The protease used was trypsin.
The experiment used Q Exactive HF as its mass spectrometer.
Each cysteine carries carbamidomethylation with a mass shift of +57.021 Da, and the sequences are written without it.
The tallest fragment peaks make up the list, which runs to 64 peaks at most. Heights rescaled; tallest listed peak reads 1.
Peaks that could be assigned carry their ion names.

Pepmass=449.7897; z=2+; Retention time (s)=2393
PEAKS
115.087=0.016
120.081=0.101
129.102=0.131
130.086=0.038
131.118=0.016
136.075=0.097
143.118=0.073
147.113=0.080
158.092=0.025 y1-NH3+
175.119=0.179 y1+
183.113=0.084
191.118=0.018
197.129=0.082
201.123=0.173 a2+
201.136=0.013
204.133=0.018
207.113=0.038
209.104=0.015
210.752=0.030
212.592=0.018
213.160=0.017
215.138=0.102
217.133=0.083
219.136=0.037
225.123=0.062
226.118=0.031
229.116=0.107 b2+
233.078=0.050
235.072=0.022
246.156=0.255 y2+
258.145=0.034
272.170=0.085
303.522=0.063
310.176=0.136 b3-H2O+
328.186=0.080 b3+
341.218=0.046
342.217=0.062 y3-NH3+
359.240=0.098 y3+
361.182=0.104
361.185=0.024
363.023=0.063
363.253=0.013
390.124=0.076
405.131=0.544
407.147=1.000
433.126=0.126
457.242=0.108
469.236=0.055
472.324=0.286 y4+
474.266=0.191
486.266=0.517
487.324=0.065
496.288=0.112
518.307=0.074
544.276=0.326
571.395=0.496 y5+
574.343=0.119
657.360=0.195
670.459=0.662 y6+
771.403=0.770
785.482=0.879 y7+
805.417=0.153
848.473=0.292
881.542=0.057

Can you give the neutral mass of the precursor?
That works out to 897.565 Da: (m/z − 1.00728) × 2.

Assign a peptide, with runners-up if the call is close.
1) IDVVILAR: 99%

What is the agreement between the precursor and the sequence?
m/z (calc) = 449.7897; error = +0.1 ppm.